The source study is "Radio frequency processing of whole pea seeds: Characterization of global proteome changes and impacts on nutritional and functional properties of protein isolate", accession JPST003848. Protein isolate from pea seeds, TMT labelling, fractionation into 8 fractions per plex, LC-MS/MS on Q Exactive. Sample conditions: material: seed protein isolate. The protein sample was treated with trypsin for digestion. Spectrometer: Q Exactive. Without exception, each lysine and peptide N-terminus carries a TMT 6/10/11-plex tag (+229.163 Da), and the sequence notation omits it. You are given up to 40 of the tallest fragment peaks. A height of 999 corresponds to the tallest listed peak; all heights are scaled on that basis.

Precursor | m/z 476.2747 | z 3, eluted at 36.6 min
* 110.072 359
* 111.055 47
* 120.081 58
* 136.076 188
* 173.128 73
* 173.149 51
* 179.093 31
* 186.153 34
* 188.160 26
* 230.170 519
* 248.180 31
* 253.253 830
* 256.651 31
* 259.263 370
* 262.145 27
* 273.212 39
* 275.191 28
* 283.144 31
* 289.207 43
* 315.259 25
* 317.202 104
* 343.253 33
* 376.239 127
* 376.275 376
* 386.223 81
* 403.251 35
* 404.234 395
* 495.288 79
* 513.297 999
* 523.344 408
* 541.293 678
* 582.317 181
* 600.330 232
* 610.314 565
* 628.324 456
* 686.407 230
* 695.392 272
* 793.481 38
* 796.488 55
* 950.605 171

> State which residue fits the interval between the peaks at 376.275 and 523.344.
The observed gap, 147.069, agrees with the residue mass of phenylalanine (F), 147.068.

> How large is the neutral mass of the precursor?
(m/z − 1.00728) × 3 = 1425.802 Da.

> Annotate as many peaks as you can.
y1 = 376.275, y2 = 523.344, y3 = 686.407, b1 = 317.202, b2 = 404.234, b3 = 541.293, b4 = 628.324, b2-H2O = 386.223, b3-H2O++ = 262.145, b4-H2O = 610.314, a1 = 289.207, a2 = 376.239, a3 = 513.297, a4 = 600.330, immonium H = 110.072, immonium F = 120.081, immonium Y = 136.076, intact tag = 230.170

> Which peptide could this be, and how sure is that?
1) SSHSLYFK (99%)

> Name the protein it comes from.
Dolichyl-diphosphooligosaccharide--protein glycosyltransferase 48 kDa subunit (KIW84_074332, A0A9D4VS27, Pisum sativum), residues 40 to 47.

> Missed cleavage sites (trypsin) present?
Zero missed sites.

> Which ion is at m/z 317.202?
The signal at m/z 317.202 is annotated b1: the first residue (S), charge 1+.

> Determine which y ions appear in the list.
y1, y2 and y3.